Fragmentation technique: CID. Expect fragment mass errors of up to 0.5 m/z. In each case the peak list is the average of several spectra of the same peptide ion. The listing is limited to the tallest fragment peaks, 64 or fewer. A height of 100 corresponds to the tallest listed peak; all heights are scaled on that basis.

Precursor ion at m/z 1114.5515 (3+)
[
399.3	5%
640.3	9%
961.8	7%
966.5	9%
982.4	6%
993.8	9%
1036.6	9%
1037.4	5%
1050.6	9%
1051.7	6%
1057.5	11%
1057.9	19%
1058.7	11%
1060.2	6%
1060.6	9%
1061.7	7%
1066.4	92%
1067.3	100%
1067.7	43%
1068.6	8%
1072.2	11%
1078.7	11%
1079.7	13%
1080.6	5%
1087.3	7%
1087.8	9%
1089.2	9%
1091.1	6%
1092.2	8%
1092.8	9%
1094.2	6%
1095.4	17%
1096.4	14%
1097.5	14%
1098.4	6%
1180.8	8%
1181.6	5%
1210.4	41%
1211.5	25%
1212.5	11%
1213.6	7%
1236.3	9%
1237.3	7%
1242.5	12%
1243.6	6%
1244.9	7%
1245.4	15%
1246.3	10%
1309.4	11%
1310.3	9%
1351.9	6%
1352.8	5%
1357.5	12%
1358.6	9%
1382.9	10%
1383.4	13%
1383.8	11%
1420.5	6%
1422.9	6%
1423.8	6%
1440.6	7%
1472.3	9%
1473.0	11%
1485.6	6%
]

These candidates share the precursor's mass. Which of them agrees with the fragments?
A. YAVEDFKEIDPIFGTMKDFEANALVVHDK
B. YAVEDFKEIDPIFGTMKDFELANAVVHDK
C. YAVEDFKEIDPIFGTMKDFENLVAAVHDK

Pick C, YAVEDFKEIDPIFGTMKDFENLVAAVHDK.

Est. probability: 99%
Matched peaks:
y6	640.3
y17++	961.8
y9	966.5
b8	982.4
y27+++	1036.6
b18++	1050.6
y19-H2O++	1057.5
y19++	1066.4
y10 or b9	1095.4
b10	1210.4
b10 isotope	1211.5
y11	1242.5
y11 isotope	1243.6
y22++	1244.9
y23++	1309.4
y12	1357.5
y12 isotope	1358.6
y24++	1382.9
b12	1420.5
y25++	1440.6
b26++	1472.3
y13	1485.6